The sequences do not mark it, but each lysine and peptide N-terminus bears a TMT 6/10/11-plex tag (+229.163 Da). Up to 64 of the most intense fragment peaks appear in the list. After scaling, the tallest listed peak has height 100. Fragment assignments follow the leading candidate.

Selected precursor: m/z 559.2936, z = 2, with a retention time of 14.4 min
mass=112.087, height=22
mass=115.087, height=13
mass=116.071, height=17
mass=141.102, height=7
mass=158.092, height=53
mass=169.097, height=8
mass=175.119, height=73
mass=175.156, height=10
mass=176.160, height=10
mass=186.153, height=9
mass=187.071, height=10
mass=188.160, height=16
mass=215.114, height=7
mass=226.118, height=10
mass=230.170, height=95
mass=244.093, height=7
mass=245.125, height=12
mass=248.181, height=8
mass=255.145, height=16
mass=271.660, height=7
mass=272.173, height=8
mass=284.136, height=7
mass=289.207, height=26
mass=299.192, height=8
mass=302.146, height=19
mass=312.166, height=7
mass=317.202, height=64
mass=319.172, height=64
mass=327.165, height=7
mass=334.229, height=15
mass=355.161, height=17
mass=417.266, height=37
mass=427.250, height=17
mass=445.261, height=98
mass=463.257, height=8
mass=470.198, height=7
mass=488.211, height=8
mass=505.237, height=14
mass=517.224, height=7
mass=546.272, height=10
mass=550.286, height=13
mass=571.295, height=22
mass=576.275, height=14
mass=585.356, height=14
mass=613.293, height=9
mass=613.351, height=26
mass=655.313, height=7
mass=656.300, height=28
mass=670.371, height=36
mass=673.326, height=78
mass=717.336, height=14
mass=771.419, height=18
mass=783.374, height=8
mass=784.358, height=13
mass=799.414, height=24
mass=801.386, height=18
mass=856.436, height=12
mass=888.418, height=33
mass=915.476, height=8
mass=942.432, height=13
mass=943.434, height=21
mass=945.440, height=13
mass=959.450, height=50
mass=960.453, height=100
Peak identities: 112.087 R-NH3 immonium, 141.102 int PA-CO, 158.092 y1-NH3, 169.097 int PA, 175.119 y1, 187.071 int GE, 226.118 int QP, 230.170 intact tag, 244.093 int GEG, 245.125 y2-NH3, 289.207 a1, 302.146 y3-NH3, 317.202 b1, 319.172 y3, 355.161 int PAGE, 417.266 a2, 427.250 b2-H2O, 445.261 b2, 488.211 y5-NH3, 505.237 y5, 550.286 precursor-H2O²⁺, 576.275 y6, 585.356 a4, 613.351 b4, 655.313 y7-H2O, 656.300 y7-NH3, 670.371 b5, 673.326 y7, 771.419 a6, 783.374 y8-H2O, 784.358 y8-NH3, 799.414 b6, 801.386 y8, 856.436 b7
First choice: SQPAGEGSR
Estimated confidence: 99%
PTMs: only the fixed ones | Precursor mass error: +0.0 ppm | Share of listed intensity explained: 67% | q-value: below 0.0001 | From protein: Ataxin-1-like (ATXN1L, P0C7T5) | Protein's organism: Homo sapiens | Stretches of unproven order: none

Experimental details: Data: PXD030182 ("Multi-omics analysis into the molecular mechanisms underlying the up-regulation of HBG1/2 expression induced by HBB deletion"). Taxon: Homo sapiens. Sample details: strain: HUDEP2; material: cells; mixed conditions: wild type and HBB knockout. The peptides come from proteins digested with trypsin. Spectra from LTQ Orbitrap, fragmentation method HCD.